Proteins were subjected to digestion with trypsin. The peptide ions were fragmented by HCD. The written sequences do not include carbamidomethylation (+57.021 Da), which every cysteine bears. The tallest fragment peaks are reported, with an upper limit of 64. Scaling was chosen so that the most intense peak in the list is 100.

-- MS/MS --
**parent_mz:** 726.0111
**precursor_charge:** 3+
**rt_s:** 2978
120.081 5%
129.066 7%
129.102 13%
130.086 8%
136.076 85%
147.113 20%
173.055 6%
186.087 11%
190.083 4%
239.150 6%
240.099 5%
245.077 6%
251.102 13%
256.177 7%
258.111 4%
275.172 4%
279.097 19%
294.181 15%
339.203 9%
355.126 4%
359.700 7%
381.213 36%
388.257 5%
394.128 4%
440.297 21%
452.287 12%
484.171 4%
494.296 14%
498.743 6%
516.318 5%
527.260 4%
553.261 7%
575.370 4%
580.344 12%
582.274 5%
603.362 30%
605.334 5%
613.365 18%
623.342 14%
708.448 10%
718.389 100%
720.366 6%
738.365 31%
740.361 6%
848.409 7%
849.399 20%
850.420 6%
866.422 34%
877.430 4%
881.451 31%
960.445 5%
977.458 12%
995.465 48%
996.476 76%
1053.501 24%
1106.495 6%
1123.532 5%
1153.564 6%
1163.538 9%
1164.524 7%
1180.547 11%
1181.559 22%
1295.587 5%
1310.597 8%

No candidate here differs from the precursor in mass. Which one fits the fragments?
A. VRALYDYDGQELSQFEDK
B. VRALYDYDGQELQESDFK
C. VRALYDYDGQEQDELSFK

Candidate C: VRALYDYDGQEQDELSFK. b and y ion matches: 18 for A, 19 for B and 23 for C.

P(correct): 99%
Ion assignments: 147.113 y1, 294.181 y2, 381.213 y3, 494.296 y4, 623.342 y5, 738.365 y6, 866.422 y7, 995.465 y8, 1123.532 y9, 1180.547 y10, 1295.587 y11, 256.177 b2, 440.297 b4, 603.362 b5, 718.389 b6, 359.700 b6(2+), 881.451 b7, 996.476 b8, 498.743 b8(2+), 1053.501 b9, 527.260 b9(2+), 1181.559 b10, 1310.597 b11, 129.102 y1-H2O, 130.086 y1-NH3, 605.334 y5-H2O, 848.409 y7-H2O, 849.399 y7-NH3, 977.458 y8-H2O, 1106.495 y9-NH3, 553.261 y9-H2O(2+), 239.150 b2-NH3, 120.081 b2-NH3(2+), 1163.538 b10-H2O, 1164.524 b10-NH3, 582.274 b10-H2O(2+), 575.370 a5, 1153.564 a10, 173.055 DG internal, 186.087 GQ internal, 240.099 QE-H2O internal, 245.077 DE internal, 251.102 YD-CO internal, 258.111 QE internal, 279.097 YD internal, 136.076 immonium Y